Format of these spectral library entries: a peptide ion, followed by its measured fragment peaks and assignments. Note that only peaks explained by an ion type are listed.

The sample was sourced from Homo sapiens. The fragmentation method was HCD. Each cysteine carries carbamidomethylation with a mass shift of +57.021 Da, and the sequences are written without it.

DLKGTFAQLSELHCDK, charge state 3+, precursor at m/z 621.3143
120.081	45	imm. F
129.102	100	y1-H2O
130.086	13	y1-NH3
147.113	19	y1
200.103	10	internal AQ
201.123	48	a2
298.097	12	internal HC
367.197	9	b7²⁺
377.182	14	internal GTFA
413.124	10	internal HCD
422.170	47	y3
467.225	13	internal SELH
515.282	12	b5
559.229	51	y4
662.351	34	b6
672.313	31	y5
733.388	23	b7
801.356	23	y6
817.406	10	y14²⁺
861.447	20	b8
888.388	78	y7
1001.473	33	y8
1112.505	10	y9-NH3
Confidence: 99%